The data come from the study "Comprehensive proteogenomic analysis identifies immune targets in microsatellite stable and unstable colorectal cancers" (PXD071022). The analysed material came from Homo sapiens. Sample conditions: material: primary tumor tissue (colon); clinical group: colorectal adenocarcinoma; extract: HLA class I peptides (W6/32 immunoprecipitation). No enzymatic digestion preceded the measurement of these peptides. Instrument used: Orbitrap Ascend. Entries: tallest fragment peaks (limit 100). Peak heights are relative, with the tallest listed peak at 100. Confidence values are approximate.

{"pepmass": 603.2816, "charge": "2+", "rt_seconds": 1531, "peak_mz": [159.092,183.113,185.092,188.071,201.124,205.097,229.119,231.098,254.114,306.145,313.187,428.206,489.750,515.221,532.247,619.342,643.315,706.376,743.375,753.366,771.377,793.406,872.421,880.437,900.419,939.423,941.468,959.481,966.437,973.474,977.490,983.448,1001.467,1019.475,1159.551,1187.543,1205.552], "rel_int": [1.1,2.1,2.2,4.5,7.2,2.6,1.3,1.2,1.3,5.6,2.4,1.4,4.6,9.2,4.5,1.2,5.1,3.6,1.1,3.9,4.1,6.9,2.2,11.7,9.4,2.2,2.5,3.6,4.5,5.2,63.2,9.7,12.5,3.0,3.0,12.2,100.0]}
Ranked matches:
1. RENDKQETW - 0.99
Error: +1.1 ppm
Explained intensity: 53%
Bond coverage: 5 of 8
Protein's organism: Homo sapiens
Precursor neutral mass: 1204.549 Da
Order not fixed by the main ion series: R1-D4
Assignments: y1 +W 205.097, y2 +T 306.145, b4 515.221, b5 +K 643.315, b6 +Q 771.377, b7 +E 900.419, b8 +T 1001.467, b6-H2O 753.366, b8-H2O 983.448, a6 743.375, a7 872.421, a8 973.474, precursor 1205.552, imm(W) 159.092
Apparently also in the isolation window: EVPSSSGINSTK (2+), giving b2 229.119, y6 619.342, y7 706.376, y8 793.406, y9 880.437, y10 977.490